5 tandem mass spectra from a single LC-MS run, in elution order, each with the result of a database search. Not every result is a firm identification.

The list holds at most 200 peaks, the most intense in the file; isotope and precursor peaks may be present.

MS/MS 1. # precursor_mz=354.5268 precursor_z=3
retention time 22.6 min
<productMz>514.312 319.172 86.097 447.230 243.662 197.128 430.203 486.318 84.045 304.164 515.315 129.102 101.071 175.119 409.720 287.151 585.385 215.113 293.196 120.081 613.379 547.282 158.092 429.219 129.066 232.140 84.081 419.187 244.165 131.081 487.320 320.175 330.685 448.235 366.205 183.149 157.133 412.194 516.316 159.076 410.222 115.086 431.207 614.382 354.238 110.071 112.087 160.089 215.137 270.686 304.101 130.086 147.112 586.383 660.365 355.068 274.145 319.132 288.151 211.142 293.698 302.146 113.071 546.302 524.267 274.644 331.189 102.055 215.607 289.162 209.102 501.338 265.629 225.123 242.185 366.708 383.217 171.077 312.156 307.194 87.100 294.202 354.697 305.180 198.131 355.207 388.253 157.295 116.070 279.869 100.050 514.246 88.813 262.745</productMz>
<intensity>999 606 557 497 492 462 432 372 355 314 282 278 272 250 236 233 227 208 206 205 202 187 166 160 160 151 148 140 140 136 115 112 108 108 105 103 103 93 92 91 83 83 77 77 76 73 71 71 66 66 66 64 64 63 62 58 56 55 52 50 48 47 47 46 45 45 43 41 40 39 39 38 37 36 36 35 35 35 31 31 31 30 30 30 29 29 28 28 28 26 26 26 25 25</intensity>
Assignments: 175.12 y1 +R, 304.16 y2 +E, 419.19 y3 +D, 547.28 y4 +K, 274.15 y4++, 660.37 y5 +L, 330.69 y5++, 366.21 y6++ +A, 409.72 y7++ +S, 158.09 y1-NH3, 265.63 y4-NH3++, 225.12 b2-H2O, 312.16 b3-H2O, 102.06 a1, 215.14 a2, 84.05 immonium E-H2O, 84.08 immonium K-NH3, 86.10 immonium L/I, 112.09 immonium R-NH3, 87.10 immonium L/I iso1, 274.64 y4++ iso1, 331.19 y5++ iso1, 366.71 y6++ iso1, 410.22 y7++ iso1
Best match: EISALKDER at M+1 [85%]; alternatively ELSALKDER at M+1 [15%]
Leucine and isoleucine cannot be told apart here.
Modifications: none | Elemental formula: C44H77N13O17 | Share of listed intensity explained: 25% | Cleavages seen: 7 of 8 | Residues the ladder does not order: E1-I2

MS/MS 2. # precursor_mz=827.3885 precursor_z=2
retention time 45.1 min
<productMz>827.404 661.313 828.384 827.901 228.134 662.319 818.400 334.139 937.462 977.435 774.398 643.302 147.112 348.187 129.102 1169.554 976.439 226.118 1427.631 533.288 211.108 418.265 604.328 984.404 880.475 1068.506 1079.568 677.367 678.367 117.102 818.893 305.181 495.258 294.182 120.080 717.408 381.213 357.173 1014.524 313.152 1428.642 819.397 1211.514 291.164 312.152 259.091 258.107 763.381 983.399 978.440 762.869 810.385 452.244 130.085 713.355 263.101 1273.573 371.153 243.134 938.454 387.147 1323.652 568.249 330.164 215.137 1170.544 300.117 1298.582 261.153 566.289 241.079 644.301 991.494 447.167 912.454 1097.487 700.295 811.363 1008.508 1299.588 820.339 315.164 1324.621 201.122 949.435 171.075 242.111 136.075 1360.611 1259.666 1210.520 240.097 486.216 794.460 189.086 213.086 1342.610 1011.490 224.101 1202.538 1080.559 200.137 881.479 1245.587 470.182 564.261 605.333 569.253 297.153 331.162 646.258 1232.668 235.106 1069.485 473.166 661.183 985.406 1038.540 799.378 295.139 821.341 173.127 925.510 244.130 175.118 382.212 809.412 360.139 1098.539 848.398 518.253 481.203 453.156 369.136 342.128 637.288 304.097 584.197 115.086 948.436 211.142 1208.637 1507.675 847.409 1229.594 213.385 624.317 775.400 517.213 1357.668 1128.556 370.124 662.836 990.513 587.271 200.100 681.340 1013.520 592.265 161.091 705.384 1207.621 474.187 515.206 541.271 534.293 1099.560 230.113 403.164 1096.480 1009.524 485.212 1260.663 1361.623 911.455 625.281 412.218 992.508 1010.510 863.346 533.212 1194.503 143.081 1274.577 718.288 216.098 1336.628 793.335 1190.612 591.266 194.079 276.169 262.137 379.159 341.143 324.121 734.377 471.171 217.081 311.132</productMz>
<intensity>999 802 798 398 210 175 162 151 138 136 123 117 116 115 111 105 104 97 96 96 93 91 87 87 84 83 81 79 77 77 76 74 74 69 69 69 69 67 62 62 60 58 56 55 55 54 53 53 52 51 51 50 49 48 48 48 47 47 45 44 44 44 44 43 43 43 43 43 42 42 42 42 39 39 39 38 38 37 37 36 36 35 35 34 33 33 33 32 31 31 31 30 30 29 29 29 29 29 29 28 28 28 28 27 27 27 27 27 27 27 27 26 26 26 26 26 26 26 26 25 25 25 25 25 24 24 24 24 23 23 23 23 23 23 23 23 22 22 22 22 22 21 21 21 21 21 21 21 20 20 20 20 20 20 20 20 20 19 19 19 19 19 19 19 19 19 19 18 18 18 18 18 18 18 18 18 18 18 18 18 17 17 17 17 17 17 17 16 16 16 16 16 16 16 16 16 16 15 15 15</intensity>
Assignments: 147.11 y1 +K, 294.18 y2 +F, 381.21 y3 +S, 452.24 y4 +A, 1011.49 y9, 762.87 y13++, 643.30 b5, 847.41 b7 +GF, 976.44 b8 +E, 1202.54 b10 +PQ[+0.9840], 1273.57 b11 +A, 637.29 b11++, 1360.61 b12 +S, 1507.68 b13 +F, 129.10 y1-H2O, 130.09 y1-NH3, 276.17 y2-H2O, 564.26 y5-NH3, 661.31 y6-NH3, 1342.61 b12-H2O, 819.40 a7, 818.40 p-H2O++, 334.14 EGF internal, 120.08 immonium F, 644.30 b5 iso1, 662.32 y6-NH3 iso1, 1274.58 b11 iso1, 1361.62 b12 iso1
Best match: ERDIEGFEPQ[+0.9840]ASFK [80%]

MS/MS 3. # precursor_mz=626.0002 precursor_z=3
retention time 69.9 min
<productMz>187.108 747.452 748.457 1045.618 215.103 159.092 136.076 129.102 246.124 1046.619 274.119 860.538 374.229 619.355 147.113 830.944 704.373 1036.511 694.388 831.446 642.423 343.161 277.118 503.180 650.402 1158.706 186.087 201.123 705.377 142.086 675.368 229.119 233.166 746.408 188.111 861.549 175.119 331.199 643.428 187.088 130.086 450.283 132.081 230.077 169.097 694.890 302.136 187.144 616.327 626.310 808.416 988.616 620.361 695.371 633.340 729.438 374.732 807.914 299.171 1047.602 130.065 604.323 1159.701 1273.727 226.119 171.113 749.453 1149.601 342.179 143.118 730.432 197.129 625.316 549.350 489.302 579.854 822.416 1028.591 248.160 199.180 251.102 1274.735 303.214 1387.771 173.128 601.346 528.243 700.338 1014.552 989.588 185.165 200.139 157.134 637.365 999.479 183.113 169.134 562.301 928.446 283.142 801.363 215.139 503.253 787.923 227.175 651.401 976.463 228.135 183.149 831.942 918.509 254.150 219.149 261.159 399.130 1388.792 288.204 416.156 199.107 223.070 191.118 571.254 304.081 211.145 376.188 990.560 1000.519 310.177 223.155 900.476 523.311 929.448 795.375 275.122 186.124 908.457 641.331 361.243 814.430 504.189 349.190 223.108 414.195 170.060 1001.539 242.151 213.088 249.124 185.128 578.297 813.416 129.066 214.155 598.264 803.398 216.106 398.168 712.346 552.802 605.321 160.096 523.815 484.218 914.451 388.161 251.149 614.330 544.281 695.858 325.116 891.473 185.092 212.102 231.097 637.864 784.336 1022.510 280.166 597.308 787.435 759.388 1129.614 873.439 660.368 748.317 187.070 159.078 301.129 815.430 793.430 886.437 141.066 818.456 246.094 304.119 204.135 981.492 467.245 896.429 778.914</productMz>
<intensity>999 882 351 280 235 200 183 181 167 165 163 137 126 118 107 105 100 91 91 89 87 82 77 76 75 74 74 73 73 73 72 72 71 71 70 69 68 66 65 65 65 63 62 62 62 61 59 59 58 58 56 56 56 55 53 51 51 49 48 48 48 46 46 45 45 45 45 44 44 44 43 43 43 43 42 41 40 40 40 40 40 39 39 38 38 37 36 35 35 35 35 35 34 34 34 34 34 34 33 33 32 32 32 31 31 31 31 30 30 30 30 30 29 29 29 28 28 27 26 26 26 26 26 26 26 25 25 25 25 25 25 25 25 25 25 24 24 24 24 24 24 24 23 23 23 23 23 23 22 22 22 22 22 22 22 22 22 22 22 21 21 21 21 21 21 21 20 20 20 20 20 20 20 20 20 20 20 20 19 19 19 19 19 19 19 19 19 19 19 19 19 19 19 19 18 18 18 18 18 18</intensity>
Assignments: 147.11 y1 +K, 303.21 y2 +R, 450.28 y3 +F, 549.35 y4 +V, 650.40 y5 +T, 747.45 y6 +P, 374.23 y6++, 860.54 y7 +I, 1045.62 y9 +GQ, 523.31 y9++, 1158.71 y10 +L, 579.85 y10++, 1273.73 y11 +D, 637.37 y11++, 1387.77 y12 +N, 694.39 y12++, 787.44 y13++ +W, 830.94 y14++ +S, 215.10 b2 +DV, 302.14 b3 +S, 129.10 y1-H2O, 130.09 y1-NH3, 729.44 y6-H2O, 730.43 y6-NH3, 1028.59 y9-NH3, 778.91 y13-NH3++, 187.11 a2, 143.12 LG-CO internal, 171.11 LG internal, 173.13 TV-CO internal, 183.11 TV-H2O internal, 183.15 IP-CO internal, 186.09 GQ internal, 199.11 PT internal, 201.12 TV internal, 211.15 IP internal, 214.16 QI-CO internal, 229.12 DL internal, 230.08 ND internal, 242.15 QI internal, 246.12 SW-CO internal, 274.12 SW internal, 299.17 LGQ internal, 301.13 WN internal, 343.16 NDL internal, 388.16 SWN internal, 414.20 DLGQ internal, 416.16 WND internal, 601.35 PTVFR internal, 159.09 immonium W, 160.10 immonium W iso1, 188.11 a2 iso1, 216.11 b2 iso1, 275.12 SW internal iso1, 374.73 y6++ iso1, 523.82 y9++ iso1, 637.86 y11++ iso1, 651.40 y5 iso1, 694.89 y12++ iso1, 748.46 y6 iso1, 749.45 y6 iso2, 831.45 y14++ iso1, 831.94 y14++ iso2, 1046.62 y9 iso1, 1159.70 y10 iso1, 1274.74 y11 iso1
Best match: DVSWNDLGQIPTVFRK at M+1 [99%]
Modifications: none | Elemental formula: C85H131N23O25 | Share of listed intensity explained: 56% | Cleavages seen: 13 of 15 | Residues the ladder does not order: D1-V2, G8-Q9

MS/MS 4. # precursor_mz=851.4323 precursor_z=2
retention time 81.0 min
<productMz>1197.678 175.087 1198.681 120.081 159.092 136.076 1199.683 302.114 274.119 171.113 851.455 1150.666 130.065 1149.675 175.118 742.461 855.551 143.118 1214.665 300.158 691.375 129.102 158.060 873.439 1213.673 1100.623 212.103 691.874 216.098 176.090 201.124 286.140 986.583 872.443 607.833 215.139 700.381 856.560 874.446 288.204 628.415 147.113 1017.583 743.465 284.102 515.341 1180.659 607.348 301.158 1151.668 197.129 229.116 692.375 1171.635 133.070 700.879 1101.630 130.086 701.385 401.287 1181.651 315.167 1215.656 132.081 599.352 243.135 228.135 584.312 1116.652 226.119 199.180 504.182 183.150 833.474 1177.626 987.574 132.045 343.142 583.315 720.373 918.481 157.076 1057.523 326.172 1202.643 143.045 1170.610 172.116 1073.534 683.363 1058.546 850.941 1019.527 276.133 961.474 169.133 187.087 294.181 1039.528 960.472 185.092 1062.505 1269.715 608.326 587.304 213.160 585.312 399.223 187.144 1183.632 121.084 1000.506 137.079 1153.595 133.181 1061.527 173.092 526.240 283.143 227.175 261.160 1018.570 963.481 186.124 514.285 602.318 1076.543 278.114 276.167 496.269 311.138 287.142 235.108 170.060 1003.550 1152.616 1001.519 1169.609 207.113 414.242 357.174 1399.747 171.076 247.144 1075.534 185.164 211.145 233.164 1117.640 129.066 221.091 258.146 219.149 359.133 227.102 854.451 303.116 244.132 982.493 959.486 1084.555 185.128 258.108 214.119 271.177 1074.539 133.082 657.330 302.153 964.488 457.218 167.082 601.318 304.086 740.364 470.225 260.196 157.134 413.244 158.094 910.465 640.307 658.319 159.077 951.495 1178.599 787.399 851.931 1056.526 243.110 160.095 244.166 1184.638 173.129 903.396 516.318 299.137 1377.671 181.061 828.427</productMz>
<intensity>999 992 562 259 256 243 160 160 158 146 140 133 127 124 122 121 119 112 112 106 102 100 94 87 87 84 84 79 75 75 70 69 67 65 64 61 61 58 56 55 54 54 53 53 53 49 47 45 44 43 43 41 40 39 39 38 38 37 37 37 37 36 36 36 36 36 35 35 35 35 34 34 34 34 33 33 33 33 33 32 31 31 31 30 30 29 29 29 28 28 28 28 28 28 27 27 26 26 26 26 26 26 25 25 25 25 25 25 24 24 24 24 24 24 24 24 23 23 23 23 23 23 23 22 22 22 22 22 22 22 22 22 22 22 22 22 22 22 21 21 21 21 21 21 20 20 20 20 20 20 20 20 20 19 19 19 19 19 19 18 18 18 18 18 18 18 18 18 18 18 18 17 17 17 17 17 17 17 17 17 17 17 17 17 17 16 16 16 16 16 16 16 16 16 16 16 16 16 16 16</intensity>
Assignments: 175.12 y1 +R, 288.20 y2 +L, 401.29 y3 +I, 628.42 y5 +LN, 742.46 y6 +N, 855.55 y7 +L, 986.58 y8 +M, 1100.62 y9 +N, 1197.68 y10 +P, 599.35 y10++, 1399.75 y11 +W[+15.9949], 700.38 y11++, 302.11 b2 +DW, 504.18 b3 +W[+15.9949], 158.09 y1-NH3, 271.18 y2-NH3, 1180.66 y10-NH3, 284.10 b2-H2O, 274.12 a2, 343.14 PNM internal, 159.09 immonium W, 160.10 immonium W iso1, 303.12 b2 iso1, 700.88 y11++ iso1, 701.39 y11++ iso2, 743.47 y6 iso1, 856.56 y7 iso1, 1101.63 y9 iso1, 1198.68 y10 iso1, 1199.68 y10 iso2
Best match: DWW[+15.9949]PNMLNLNILR at M+1 [90%]
Modifications: oxidation on W3 | Elemental formula: C78H117N21O20S | Share of listed intensity explained: 33% | Cleavages seen: 10 of 12 | Residues the ladder does not order: D1-W2, L9-N10

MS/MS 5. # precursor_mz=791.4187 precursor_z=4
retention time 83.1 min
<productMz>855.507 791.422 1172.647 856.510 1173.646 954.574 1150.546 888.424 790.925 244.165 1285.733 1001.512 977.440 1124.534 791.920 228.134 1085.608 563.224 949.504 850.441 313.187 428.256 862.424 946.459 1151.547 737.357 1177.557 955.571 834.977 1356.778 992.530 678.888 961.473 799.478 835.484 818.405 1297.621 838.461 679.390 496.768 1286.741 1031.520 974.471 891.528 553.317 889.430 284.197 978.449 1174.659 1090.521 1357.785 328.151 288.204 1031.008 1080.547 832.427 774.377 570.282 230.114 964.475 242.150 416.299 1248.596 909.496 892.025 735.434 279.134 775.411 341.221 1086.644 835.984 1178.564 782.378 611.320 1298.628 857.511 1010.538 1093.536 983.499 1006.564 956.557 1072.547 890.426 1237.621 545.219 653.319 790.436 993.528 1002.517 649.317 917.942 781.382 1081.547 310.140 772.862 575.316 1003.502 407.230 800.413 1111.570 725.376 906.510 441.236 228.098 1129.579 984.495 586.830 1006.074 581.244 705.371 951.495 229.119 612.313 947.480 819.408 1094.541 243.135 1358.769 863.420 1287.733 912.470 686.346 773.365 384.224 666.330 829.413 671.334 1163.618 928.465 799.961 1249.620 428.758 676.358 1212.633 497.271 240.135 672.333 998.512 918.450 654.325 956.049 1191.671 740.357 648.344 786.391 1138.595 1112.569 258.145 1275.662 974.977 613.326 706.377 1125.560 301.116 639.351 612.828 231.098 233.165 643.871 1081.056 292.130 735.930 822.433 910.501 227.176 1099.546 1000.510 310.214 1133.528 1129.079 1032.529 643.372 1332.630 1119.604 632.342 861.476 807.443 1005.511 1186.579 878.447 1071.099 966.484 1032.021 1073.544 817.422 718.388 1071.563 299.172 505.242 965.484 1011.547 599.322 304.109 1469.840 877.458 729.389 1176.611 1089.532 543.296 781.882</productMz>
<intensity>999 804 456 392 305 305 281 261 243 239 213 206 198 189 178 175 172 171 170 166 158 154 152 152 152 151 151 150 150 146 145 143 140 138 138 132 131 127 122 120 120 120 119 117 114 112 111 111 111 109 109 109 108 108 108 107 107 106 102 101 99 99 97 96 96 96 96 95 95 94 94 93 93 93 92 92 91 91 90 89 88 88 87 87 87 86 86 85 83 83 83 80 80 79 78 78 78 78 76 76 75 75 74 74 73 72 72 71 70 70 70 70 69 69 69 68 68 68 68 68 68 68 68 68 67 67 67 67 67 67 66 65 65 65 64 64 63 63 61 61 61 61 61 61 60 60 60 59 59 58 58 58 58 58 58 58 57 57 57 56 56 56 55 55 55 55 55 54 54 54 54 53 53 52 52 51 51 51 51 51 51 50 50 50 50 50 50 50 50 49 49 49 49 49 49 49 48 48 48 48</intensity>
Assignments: 288.20 y2 +IR, 416.30 y3 +K, 855.51 y7, 428.26 y7++, 954.57 y8 +V, 1085.61 y9 +M, 1172.65 y10 +S, 586.83 y10++, 1285.73 y11 +I, 643.37 y11++, 1356.78 y12 +A, 678.89 y12++, 1469.84 y13 +L, 735.43 y13++, 834.98 y15++ +AQ, 891.53 y16++ +L, 1006.07 y18++ +TQ, 1191.67 y21++ +EIE, 581.24 b6, 228.10 b3-H2O, 563.22 b6-H2O, 292.13 SFG internal, 310.14 PTE-H2O internal, 313.19 QLA internal, 328.15 PTE internal, 384.22 AQLA internal, 441.24 PTEI internal, 570.28 PTEIE internal, 428.76 y7++ iso1, 643.87 y11++ iso1, 679.39 y12++ iso1, 735.93 y13++ iso1, 835.48 y15++ iso1, 835.98 y15++ iso2, 856.51 y7 iso1, 857.51 y7 iso2, 892.03 y16++ iso1, 955.57 y8 iso1, 1173.65 y10 iso1, 1174.66 y10 iso2, 1286.74 y11 iso1, 1287.73 y11 iso2, 1357.79 y12 iso1
Best match: GTSFGMPTEIETQLAQLAISMVPNIDKIR at M+2 [99%]
Modifications: none | Elemental formula: C138H230N36O44S2 | Share of listed intensity explained: 31% | Cleavages seen: 14 of 28 | Residues the ladder does not order: G1-M6, P7-T8, E9-E11, T12-Q13, A15-Q16, P23-D26, I28-R29

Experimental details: Sample: Maribacter sp. MAR_2009_72. Sample details: strain: MAR_2009_72 (DSM 29384); material: cells; medium: HaHa_100V with 0.3 g/L casamino acids; treatment: galactose; dose: 2 g/L; time: harvest at OD600 0.25. Proteolytic enzyme: trypsin. Spectra from Q Exactive HF, fragmentation method HCD.